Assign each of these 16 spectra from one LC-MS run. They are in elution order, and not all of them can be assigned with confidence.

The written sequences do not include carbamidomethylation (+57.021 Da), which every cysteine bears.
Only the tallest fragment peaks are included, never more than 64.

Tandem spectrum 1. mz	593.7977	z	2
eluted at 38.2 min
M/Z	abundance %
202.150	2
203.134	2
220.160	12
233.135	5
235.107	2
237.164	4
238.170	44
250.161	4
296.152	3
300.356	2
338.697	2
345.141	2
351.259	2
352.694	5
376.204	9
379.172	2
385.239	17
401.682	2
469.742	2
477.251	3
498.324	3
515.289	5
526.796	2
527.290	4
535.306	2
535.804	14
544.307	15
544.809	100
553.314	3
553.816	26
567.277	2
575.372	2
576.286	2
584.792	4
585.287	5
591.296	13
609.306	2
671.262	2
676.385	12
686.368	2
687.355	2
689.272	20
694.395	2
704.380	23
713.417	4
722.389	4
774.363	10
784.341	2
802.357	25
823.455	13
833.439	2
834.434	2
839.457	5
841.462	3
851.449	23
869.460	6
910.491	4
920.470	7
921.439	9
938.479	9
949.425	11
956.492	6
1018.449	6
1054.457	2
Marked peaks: y2-H2O 220.160, b2-NH3 233.135, internal FS 235.107, y2 238.170, b2 250.161, b6-H3PO4(2+) 296.152, b6(2+) 345.141, b7-H3PO4(2+) 352.694, b4-H3PO4 376.204, y3 385.239, b7(2+) 401.682, b9-H3PO4(2+) 469.742, b5-H3PO4 477.251, y4 498.324, parent-H3PO4(2+) 544.809, parent-H2O(2+) 584.792, parent-NH3(2+) 585.287, b6-H3PO4 591.296, b6-H2O 671.262, b6 689.272, b7-H3PO4 704.380, y6 713.417, a7 774.363, b7-H2O 784.341, b7 802.357, y8-H3PO4 839.457, b8-H3PO4 851.449, b9-H3PO4 938.479, b8 949.425, b9-H2O 1018.449
Candidates, best first: {"SR(+6)GS(ph)TNLFSK(+4)": 0.98}

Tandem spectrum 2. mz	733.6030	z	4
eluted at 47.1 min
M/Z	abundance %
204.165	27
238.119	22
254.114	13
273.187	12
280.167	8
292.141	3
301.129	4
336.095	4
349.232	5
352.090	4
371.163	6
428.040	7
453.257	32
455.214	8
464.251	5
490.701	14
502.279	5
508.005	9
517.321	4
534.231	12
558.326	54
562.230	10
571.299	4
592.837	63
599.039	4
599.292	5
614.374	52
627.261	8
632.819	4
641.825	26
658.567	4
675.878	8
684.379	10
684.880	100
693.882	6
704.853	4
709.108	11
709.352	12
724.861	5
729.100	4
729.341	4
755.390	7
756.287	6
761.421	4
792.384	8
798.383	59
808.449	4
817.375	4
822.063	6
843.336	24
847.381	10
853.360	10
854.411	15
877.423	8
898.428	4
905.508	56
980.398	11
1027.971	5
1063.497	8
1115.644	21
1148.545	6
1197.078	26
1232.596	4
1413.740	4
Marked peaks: b2 204.165, b3-H3PO4 273.187, internal S(ph)PA 336.095, b3 371.163, y3 455.214, y8(2+) 490.701, y16(3+) 599.292, y5 627.261, parent-H3PO4(4+) 709.108, parent-H2O(4+) 729.100, parent-NH3(4+) 729.341, y23(3+) 798.383, y15(2+) 817.375, y24(3+) 822.063, y7 843.336, y25(3+) 854.411, y16(2+) 898.428, y8 980.398, y19(2+) 1027.971, y20(2+) 1063.497, y22(2+) 1148.545, y23(2+) 1197.078, y24(2+) 1232.596
Candidates, best first: {"AK(+4)S(ph)PAPGLASGDR(+6)PPSVSSVHSEGDCNR(+6)": 0.90}

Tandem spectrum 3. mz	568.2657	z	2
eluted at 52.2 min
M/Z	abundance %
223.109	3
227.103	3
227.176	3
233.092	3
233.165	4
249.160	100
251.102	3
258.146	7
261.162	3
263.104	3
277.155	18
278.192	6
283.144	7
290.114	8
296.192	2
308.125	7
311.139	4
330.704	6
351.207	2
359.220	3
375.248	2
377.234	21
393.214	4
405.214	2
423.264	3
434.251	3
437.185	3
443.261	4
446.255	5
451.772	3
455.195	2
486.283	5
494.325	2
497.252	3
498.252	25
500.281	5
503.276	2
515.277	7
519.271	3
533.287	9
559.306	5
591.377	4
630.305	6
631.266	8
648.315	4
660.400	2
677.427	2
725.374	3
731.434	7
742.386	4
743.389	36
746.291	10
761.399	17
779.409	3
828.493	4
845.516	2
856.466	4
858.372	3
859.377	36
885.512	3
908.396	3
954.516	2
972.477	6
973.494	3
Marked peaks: internal PE 227.103, internal IL 227.176, a2 249.160, b2 277.155, y3-H2O 359.220, y3 377.234, y4-H3PO4 446.255, parent-H3PO4(2+) 519.271, y5-H3PO4 533.287, y5 631.266, y6-H3PO4 648.315, y6 746.291, y7-H3PO4 761.399, y7 859.377
Candidates, best first: {"YILDSS(ph)PEK(+4)": 0.90, "YILDS(ph)SPEK(+4)": 0.10}
Positional isomers that this scan does not fully resolve.

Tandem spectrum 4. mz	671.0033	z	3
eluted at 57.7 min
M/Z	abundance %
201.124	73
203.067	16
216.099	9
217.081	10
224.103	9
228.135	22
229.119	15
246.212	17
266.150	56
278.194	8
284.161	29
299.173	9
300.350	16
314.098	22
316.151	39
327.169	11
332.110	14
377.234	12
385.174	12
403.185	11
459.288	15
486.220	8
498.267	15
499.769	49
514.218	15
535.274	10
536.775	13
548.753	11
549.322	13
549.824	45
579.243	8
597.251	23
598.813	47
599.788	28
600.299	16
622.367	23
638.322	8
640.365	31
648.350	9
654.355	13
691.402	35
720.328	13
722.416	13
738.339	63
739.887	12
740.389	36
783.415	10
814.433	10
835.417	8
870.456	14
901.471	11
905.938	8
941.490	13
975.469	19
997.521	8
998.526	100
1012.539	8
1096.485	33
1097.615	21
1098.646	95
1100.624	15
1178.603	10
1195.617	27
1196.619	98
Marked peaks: b2 201.124, internal DS 203.067, internal SE 217.081, internal LD 229.119, internal PSV-H2O 266.150, internal PSV 284.161, internal DSE-H2O 314.098, b3 316.151, internal PSAA 327.169, internal DSE 332.110, y3 377.234, b4-H2O 385.174, b4 403.185, internal PSAAK(+4) 459.288, b5-H2O 514.218, y11-H3PO4(2+) 549.824, y11(2+) 598.813, y6-H3PO4 640.365, y12(2+) 648.350, y14-H3PO4(2+) 691.402, y6-H2O 720.328, y6 738.339, y14(2+) 740.389, y7 870.456, y17(2+) 905.938, y8 941.490, y9 1012.539, y11-H3PO4 1098.646, y11-H2O 1178.603, y11 1196.619
Candidates, best first: {"SLDSEPSVPSAAK(+4)PPS(ph)PEK(+4)": 0.99}

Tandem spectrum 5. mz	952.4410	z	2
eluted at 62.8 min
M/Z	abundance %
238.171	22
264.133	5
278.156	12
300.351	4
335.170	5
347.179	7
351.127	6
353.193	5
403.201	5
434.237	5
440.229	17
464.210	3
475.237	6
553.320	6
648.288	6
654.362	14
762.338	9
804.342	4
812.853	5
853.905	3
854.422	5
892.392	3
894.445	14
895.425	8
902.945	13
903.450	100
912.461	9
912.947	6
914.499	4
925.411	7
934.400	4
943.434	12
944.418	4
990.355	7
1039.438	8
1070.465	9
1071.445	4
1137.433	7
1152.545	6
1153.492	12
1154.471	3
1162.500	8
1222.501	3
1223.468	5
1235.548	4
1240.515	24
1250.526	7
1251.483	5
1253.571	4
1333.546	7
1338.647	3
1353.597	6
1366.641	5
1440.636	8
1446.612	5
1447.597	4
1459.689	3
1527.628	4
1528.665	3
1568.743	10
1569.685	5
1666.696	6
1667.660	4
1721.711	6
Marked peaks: y2 238.171, b2 278.156, b3-H3PO4 347.179, y3 353.193, y4 440.229, b4-H3PO4 475.237, y5 553.320, y6 654.362, b8-H3PO4 892.392, parent-H3PO4(2+) 903.450, y8 914.499, parent-H2O(2+) 943.434, b8 990.355, b9-H3PO4 1039.438, b9 1137.433, b10-H3PO4 1152.545, b10 1250.526, b11-H3PO4 1253.571, b11-H2O 1333.546, b12-H2O 1446.612, b12-NH3 1447.597, b14-H3PO4 1568.743, b14 1666.696
Candidates, best first: {"R(+6)DS(ph)QSSNEFLTISDSK(+4)": 0.85, "R(+6)DSQS(ph)SNEFLTISDSK(+4)": 0.05, "R(+6)DSQSS(ph)NEFLTISDSK(+4)": 0.05}
Positional isomers that this scan does not fully resolve.

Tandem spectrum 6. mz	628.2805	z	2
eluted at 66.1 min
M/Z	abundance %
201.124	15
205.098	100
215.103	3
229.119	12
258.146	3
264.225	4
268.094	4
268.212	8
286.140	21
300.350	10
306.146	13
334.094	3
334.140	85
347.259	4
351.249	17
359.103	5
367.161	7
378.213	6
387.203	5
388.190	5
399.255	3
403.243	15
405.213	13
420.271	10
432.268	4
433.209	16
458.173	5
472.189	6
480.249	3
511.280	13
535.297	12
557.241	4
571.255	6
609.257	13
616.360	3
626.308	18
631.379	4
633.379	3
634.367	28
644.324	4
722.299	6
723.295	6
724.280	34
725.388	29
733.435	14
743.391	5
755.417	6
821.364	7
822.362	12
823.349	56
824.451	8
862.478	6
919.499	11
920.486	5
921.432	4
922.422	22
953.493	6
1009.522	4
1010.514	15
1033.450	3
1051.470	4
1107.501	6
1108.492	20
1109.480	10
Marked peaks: b2 205.098, internal GSL 258.146, y3 351.249, b4-H2O 387.203, b4 405.213, y9-H3PO4 953.493, y10-H3PO4 1010.514, y9-H2O 1033.450, y9 1051.470, y10 1108.492
Candidates, best first: {"FGSLT(ph)M(ox)DGGLR(+6)": 0.35, "FGS(ph)LTM(ox)DGGLR(+6)": 0.05}
Positional isomers that this scan does not fully resolve.

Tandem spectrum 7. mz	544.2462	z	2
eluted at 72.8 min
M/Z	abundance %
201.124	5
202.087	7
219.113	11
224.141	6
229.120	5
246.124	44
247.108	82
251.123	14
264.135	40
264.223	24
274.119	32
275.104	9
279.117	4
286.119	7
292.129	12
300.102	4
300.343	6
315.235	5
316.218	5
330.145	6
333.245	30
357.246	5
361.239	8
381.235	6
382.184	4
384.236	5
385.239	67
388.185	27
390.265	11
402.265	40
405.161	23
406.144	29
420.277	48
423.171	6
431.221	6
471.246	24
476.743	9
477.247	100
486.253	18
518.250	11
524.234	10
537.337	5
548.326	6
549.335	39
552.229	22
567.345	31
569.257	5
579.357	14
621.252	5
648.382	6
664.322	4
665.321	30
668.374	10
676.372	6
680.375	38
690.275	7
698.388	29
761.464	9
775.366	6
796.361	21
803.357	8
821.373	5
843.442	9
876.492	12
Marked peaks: a2 264.135, y2 264.223, b2-H2O 274.119, b2-NH3 275.104, b2 292.129, y3-H3PO4 333.245, b3-H2O 405.161, b3-NH3 406.144, y4-H3PO4 420.277, b3 423.171, y3 431.221, y4 518.250, b4-H2O 552.229, y5-H3PO4 567.345, y5 665.321, y6-H3PO4 698.388, y6 796.361
Candidates, best first: {"QYMFSS(ph)LK(+4)": 0.98}

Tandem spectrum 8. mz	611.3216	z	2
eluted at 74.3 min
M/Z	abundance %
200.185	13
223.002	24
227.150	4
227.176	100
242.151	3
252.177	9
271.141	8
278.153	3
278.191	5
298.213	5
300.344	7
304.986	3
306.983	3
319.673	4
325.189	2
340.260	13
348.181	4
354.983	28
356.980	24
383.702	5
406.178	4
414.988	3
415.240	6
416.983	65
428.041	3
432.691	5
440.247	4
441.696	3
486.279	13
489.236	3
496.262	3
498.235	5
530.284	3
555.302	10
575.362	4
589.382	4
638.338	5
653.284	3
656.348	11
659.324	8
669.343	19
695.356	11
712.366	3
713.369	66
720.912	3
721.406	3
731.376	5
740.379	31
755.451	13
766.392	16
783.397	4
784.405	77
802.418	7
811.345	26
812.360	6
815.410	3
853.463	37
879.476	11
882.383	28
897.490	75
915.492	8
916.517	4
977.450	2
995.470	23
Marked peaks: b2 227.176, internal IAG 242.151, y2 252.177, y5-H3PO4(2+) 278.153, internal IIA 298.213, b3 340.260, y7(2+) 406.178, y3 415.240, y8-H2O(2+) 432.691, y8(2+) 441.696, y4 486.279, y9-H2O(2+) 489.236, y9(2+) 498.235, y5-H3PO4 555.302, y6-H3PO4 656.348, y7-H3PO4 713.369, y8-H3PO4 784.405, y7 811.345, y8 882.383, y9-H3PO4 897.490, y9-H2O 977.450, y9 995.470
Candidates, best first: {"LIIAGTS(ph)AYAR(+6)": 0.95}

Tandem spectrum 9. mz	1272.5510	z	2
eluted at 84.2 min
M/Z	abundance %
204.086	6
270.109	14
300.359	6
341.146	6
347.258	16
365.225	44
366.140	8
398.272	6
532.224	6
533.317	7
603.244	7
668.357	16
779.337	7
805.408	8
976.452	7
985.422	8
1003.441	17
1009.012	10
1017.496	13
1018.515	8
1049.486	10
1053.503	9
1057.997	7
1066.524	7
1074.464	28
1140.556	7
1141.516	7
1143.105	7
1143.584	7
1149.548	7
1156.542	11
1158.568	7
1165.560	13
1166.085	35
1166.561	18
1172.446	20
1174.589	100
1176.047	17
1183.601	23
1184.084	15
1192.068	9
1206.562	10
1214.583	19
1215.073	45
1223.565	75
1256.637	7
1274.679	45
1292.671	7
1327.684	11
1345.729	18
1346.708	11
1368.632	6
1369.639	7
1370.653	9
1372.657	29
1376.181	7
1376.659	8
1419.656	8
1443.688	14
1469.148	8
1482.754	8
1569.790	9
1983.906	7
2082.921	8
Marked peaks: y3 365.225, y4 532.224, y5-H3PO4 533.317, b7-H3PO4 779.337, y20(2+) 976.452, b9-H3PO4 1003.441, y21-H3PO4(2+) 1009.012, y21-NH3(2+) 1049.486, y21(2+) 1057.997, y22-H3PO4(2+) 1066.524, b10-H3PO4 1074.464, b10 1172.446, parent-H3PO4(2+) 1223.565, y14-H3PO4 1274.679, y15-H3PO4 1345.729, y14 1372.657, y15 1443.688, y16-H3PO4 1482.754, y17-H3PO4 1569.790
Candidates, best first: {"S(ph)FDYGNLSHAPVSGAAASTVS(ph)PSR(+6)": 0.90}

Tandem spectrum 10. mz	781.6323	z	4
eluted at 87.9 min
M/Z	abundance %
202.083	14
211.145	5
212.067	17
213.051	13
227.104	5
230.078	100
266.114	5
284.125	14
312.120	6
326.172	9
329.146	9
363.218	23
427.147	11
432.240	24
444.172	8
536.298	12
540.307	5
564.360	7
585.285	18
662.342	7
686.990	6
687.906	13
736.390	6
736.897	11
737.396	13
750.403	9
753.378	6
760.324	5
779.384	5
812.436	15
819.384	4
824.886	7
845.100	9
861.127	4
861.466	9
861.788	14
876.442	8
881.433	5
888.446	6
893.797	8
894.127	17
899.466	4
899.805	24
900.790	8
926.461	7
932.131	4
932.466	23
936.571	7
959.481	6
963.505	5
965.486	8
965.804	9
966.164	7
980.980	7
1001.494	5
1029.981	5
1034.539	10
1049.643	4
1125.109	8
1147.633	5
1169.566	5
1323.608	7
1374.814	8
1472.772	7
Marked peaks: a2 202.083, b2-H2O 212.067, b2-NH3 213.051, internal PE 227.104, b2 230.078, b3-NH3 312.120, internal PEV 326.172, b3 329.146, y3 363.218, b4-NH3 427.147, y4-H3PO4 432.240, b4 444.172, y5-H3PO4 564.360, y5 662.342, y13-H3PO4(2+) 687.906, y13(2+) 736.897, y13(2+)+i 737.396, y22(3+) 845.100, y23(3+) 894.127, y24(3+) 932.466, y9-H3PO4 936.571, y17(2+) 963.505, y25(3+) 965.486, y9 1034.539, y10-H3PO4 1049.643, y21-H3PO4(2+) 1125.109, y10 1147.633, y13-H3PO4 1374.814, y13 1472.772
Candidates, best first: {"DNVDFWGNHLTQSHPEVLGTTIK(+4)S(ph)PDK(+4)": 0.90}

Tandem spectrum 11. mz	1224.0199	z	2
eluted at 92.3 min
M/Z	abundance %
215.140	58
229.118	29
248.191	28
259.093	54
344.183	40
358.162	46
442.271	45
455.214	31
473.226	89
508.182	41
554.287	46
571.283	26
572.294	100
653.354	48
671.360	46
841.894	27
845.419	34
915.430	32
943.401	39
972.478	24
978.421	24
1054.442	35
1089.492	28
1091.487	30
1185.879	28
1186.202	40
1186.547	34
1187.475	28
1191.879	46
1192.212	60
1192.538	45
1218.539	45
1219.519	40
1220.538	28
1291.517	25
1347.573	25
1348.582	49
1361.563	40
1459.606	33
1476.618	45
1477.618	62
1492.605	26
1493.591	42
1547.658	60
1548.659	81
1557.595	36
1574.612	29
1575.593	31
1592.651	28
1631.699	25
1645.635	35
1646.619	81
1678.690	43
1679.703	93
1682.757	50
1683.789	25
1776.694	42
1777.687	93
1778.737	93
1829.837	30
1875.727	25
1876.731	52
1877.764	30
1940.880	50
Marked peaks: b2 215.140, b3 344.183, internal EEV 358.162, b4-H2O 455.214, b4 473.226, y5 508.182, b5-H2O 554.287, b5 572.294, b6-H2O 653.354, b6 671.360, y9-H3PO4 845.419, y9 943.401, y10-H2O 1054.442, y11-H3PO4 1089.492, y11 1187.475, y12-H3PO4 1218.539, y13-H3PO4 1347.573, y14-H3PO4 1476.618, y14-H3PO4+i 1477.618, y15-H3PO4 1547.658, y15-H3PO4+i 1548.659, y14 1574.612, y15 1645.635, y16-H3PO4 1678.690
Candidates, best first: {"TLEEVVMAEEEDEGTDR(+6)PGS(ph)PA": 0.98}

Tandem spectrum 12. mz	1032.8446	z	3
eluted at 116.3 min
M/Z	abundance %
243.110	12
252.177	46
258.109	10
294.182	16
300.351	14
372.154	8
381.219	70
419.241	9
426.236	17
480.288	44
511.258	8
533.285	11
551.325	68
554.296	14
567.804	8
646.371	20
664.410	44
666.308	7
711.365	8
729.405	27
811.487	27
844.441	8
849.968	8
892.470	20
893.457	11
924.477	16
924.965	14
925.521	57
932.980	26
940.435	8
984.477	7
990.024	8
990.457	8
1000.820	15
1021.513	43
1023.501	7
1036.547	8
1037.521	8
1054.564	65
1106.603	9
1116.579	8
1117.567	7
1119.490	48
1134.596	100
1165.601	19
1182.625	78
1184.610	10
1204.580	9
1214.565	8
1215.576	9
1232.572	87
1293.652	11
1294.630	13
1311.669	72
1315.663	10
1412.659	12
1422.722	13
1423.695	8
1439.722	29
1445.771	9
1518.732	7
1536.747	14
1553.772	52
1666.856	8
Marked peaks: internal NQ 243.110, y2 252.177, internal QE 258.109, internal NQE 372.154, y3 381.219, b4 419.241, internal PTLN 426.236, y4 480.288, b9-H3PO4(2+) 511.258, b5 533.285, y5 551.325, internal PTLNQ 554.296, b10-H3PO4(2+) 567.804, b6 646.371, y6 664.410, y12-H2O(2+) 711.365, b7-H3PO4 729.405, b15-H3PO4(2+) 844.441, b8-H3PO4 892.470, y8 925.521, y16(2+) 932.980, b9-H3PO4 1021.513, y9-H2O 1036.547, y9 1054.564, b9 1119.490, b10-H3PO4 1134.596, y10-NH3 1165.601, y10 1182.625, a10 1204.580, b10-H2O 1214.565, b10-H2O+i 1215.576, b10 1232.572, y11-H2O 1293.652, y11-NH3 1294.630, y11 1311.669, b12-H2O 1412.659, y12 1439.722, b13-H3PO4 1445.771, y13-NH3 1536.747, y13 1553.772, y14 1666.856
Candidates, best first: {"APLHNLT(ph)YELPTLNQEQENFLAVEAR(+6)": 0.99}

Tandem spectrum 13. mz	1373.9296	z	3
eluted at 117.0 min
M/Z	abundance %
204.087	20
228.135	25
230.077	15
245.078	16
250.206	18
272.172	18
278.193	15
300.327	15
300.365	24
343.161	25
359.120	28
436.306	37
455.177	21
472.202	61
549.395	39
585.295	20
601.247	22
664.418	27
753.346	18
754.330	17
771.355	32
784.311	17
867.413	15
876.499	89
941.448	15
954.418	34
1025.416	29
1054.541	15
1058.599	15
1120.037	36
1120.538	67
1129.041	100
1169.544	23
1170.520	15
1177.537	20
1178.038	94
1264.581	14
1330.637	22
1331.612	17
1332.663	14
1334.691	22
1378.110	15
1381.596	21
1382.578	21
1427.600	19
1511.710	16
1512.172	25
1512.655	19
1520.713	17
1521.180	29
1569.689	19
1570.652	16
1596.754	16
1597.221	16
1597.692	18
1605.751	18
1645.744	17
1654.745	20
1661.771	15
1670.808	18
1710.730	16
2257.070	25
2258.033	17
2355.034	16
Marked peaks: b2 228.135, internal ND 230.077, internal DE 245.078, y2 250.206, b3 343.161, internal NDE 359.120, y4 436.306, b4-NH3 455.177, b4 472.202, y5 549.395, b5 585.295, y6 664.418, b7-H2O 753.346, b7-NH3 754.330, b7 771.355, b8-NH3 867.413, y8 876.499, b9 941.448, b10 1054.541, y10-H3PO4 1058.599, y20-H3PO4(2+) 1129.041, y20(2+) 1178.038, y12 1330.637, y29-H3PO4(2+) 1569.689, y31-H3PO4(2+) 1654.745, y15-H3PO4 1670.808, y20-H3PO4 2257.070, y19 2258.033, y20 2355.034
Candidates, best first: {"INDELEGLGLDAGS(ph)EGDPPR(+6)DDCYDSSS(ph)LPDDISVVK(+4)": 0.75, "INDELEGLGLDAGS(ph)EGDPPR(+6)DDCYDS(ph)SSLPDDISVVK(+4)": 0.10, "INDELEGLGLDAGS(ph)EGDPPR(+6)DDCYDSS(ph)SLPDDISVVK(+4)": 0.10}
Positional isomers that this scan does not fully resolve.

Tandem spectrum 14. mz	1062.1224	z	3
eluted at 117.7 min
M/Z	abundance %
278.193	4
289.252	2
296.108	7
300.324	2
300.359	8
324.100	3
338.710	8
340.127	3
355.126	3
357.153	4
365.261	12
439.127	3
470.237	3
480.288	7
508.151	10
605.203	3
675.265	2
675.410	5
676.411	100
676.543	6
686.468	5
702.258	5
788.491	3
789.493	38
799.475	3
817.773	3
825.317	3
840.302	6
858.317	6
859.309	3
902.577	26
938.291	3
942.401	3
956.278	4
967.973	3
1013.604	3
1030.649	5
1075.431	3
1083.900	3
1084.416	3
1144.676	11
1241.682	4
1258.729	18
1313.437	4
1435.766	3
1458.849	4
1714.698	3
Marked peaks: a2 296.108, b2 324.100, y6(2+) 338.710, internal NNQ 357.153, y3 365.261, b3 439.127, internal INNQ 470.237, y4 480.288, b4-H3PO4 508.151, b5-H3PO4 605.203, y6 676.411, b6-H3PO4 702.258, y7 789.493, y8 902.577, b8-H3PO4 956.278, y9-NH3 1013.604, y9 1030.649, y10 1144.676, y11-NH3 1241.682, y11 1258.729, b11-H3PO4 1313.437, y13 1458.849
Candidates, best first: {"CYDS(ph)PPSS(ph)PEMNNSSINNQLLPVDAIR(+6)": 0.70, "CYDS(ph)PPS(ph)SPEMNNSSINNQLLPVDAIR(+6)": 0.20}
Positional isomers that this scan does not fully resolve.

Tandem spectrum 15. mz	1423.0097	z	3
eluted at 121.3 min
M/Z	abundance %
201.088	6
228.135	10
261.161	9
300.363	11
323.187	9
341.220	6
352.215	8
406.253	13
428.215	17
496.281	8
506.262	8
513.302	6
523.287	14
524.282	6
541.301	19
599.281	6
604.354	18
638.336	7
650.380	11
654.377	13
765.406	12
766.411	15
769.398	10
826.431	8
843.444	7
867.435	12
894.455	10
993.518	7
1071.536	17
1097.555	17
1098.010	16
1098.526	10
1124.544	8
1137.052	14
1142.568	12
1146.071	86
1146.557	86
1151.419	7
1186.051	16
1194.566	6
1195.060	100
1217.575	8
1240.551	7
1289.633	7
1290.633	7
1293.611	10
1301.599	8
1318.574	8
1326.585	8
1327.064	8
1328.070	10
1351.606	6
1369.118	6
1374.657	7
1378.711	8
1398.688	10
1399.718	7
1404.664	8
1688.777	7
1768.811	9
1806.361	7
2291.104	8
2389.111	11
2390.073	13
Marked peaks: b2 201.088, internal LN 228.135, internal LNI 341.220, y3 406.253, b4 428.215, internal PPPVD 506.262, b5-H2O 523.287, b5-NH3 524.282, b5 541.301, y5 604.354, b6 654.377, b8 826.431, y20-H3PO4(2+) 1097.555, y19(2+) 1098.010, y11-H3PO4 1142.568, y21-H3PO4(2+) 1146.071, y21-H2O(2+) 1186.051, y21(2+) 1195.060, y11 1240.551, y15 1768.811, y21-H3PO4 2291.104, y21 2389.111
Candidates, best first: {"EALNIIGDISTSTVST(ph)PVPPPVDDTWLQSASSHS(ph)PTPQR(+6)": 0.15, "EALNIIGDIS(ph)TSTVSTPVPPPVDDTWLQSASSHS(ph)PTPQR(+6)": 0.10, "EALNIIGDISTSTVS(ph)TPVPPPVDDTWLQSASSHS(ph)PTPQR(+6)": 0.10, "EALNIIGDISTS(ph)TVSTPVPPPVDDTWLQSASSHS(ph)PTPQR(+6)": 0.05}
Positional isomers that this scan does not fully resolve.

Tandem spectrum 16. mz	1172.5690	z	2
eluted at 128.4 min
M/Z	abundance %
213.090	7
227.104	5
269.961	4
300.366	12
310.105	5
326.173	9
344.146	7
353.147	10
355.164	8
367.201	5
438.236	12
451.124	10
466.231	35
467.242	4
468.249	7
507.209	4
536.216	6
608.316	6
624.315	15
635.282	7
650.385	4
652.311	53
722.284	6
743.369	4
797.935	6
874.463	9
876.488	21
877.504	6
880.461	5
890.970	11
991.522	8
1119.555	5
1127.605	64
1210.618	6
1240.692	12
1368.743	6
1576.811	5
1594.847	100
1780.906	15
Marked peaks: internal PD 213.090, internal PE 227.104, internal PDL 326.173, b4-H3PO4 353.147, internal PEQ 355.164, b4 451.124, b5-H3PO4 466.231, internal PEQL 468.249, b6-H3PO4 652.311, y15(2+) 797.935, y8 874.463, y16(2+) 890.970, b10-H3PO4 1119.555, y11 1127.605, y12 1240.692, y13 1368.743, y15 1594.847, y16 1780.906
Candidates, best first: {"AS(ph)PDLWPEQLPGVAEFAASFK(+4)": 0.90}

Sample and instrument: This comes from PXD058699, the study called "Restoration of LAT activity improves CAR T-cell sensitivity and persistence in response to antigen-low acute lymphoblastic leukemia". The sample comes from Homo sapiens. Experimental condition: strain: Jurkat (CD22BBz CAR clone) co-incubated with NALM6; material: cells; time: 15 min co-incubation; extract: phosphopeptides (TiO2 and Fe-NTA enrichment); fraction: high pH fraction 11. The peptides come from proteins digested with trypsin. Setup: Q Exactive HF-X, HCD.